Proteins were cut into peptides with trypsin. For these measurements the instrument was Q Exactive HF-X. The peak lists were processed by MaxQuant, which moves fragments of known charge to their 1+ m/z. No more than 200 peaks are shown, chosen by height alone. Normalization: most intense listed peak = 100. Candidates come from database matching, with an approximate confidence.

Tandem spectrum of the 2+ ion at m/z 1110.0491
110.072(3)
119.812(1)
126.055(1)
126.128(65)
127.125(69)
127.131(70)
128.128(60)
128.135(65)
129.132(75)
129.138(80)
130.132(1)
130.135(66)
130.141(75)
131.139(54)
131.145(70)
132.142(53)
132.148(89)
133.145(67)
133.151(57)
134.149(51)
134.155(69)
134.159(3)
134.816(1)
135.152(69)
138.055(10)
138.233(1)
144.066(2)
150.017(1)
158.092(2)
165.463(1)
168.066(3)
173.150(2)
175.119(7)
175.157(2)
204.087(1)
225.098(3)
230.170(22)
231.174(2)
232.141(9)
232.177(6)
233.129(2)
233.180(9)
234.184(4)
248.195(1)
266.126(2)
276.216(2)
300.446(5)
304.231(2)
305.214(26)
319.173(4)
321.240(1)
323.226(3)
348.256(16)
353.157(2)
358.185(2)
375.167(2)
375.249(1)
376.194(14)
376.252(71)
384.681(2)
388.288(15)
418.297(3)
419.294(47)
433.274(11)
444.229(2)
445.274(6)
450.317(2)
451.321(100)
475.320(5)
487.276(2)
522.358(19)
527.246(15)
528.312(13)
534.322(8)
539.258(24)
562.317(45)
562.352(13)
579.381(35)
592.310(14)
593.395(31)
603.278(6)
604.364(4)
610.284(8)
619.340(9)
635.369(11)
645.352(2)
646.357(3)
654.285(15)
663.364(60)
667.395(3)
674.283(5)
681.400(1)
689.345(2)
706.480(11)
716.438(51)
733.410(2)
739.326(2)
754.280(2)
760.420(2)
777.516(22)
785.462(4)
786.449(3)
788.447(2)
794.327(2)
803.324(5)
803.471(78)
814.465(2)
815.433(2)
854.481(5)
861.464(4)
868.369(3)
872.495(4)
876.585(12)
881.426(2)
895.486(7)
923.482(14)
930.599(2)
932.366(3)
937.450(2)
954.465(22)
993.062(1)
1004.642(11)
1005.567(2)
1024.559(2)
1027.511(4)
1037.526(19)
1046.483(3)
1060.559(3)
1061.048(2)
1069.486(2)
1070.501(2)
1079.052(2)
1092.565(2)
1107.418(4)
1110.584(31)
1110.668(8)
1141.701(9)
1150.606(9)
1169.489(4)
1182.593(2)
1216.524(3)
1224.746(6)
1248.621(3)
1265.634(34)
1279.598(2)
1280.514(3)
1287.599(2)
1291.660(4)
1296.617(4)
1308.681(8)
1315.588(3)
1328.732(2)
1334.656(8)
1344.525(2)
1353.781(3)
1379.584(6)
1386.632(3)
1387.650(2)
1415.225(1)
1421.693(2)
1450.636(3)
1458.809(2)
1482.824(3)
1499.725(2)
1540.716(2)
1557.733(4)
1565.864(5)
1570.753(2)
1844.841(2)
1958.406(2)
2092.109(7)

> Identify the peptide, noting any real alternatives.
(tmtpro)-AGETPYNIDC(triox)SHQK(tmtpro) (0.90)

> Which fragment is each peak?
y1 451.321, tag reporter 132.148, tag reporter 129.138, y4 803.471, tag reporter 130.141, tag reporter 129.132, b1 376.252, tag reporter 131.145, tag reporter 127.131, tag reporter 134.155, tag reporter 135.152, tag reporter 127.125, tag reporter 133.145, tag reporter 130.135, tag reporter 126.128, tag reporter 128.135, b4 663.364, tag reporter 128.128, tag reporter 133.151, tag reporter 131.139, tag reporter 132.142, tag reporter 134.149, y3 716.438, b3 562.317, y2 579.381, b9 1265.634, whole tag 305.214, y5 954.465, b7 1037.526, a1 348.256, b6 923.482, y2-NH3 562.352, b2 433.274, a4 635.369, b8 1150.606, a3 534.322, a6 895.486, int. PYNID 603.278, y4-H2O 785.462, y8 1296.617, imm(H) 110.072, y4-NH3 786.449, tag reporter 134.159, int. SH 225.098, b4-H2O 645.352, y6 1069.486, int. SHQ 353.157, b5 760.420, int. HQ 266.126, y8-NH3 1279.598, int. PYN 375.167, tag reporter 130.132

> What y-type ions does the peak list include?
y1, y2, y3, y4, y5, y6 and y8.